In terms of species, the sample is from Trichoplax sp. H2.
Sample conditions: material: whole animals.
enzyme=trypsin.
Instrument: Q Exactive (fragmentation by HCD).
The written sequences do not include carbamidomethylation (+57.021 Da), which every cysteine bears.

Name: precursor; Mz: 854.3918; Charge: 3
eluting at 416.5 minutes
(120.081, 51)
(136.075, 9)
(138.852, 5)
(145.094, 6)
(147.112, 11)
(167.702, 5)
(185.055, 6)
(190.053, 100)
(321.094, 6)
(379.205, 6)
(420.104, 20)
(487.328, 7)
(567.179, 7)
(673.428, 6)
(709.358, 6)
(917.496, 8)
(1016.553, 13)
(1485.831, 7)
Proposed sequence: (ac)-M(ox)DDFQSAEETSFVVDEVSNIIK
Confidence: highly likely, 90%
Mods: acetylation on the N-terminus and oxidation on M1 | Theoretical neutral mass: 2560.1527 Da | Backbone bonds with an ion: 8 of 21 | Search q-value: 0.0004 | From protein: Dynein light chain Tctex-type 1 (TRIADDRAFT_36024, B3RYC2) | Observed mass: 2560.154 Da | Order taken from the database: Q5-V13, D15-E16, V17-S18, N19-I21
Annotated peaks:
(120.081, 51) [Imm-F]
(136.075, 9) [?]
(138.852, 5) [?]
(145.094, 6) [?]
(147.112, 11) [y1]
(167.702, 5) [?]
(185.055, 6) [?]
(190.053, 100) [b1]
(321.094, 6) [?]
(379.205, 6) [?]
(420.104, 20) [b3]
(487.328, 7) [y4]
(567.179, 7) [b4]
(673.428, 6) [y6]
(709.358, 6) [?]
(917.496, 8) [y8]
(1016.553, 13) [y9]
(1485.831, 7) [?]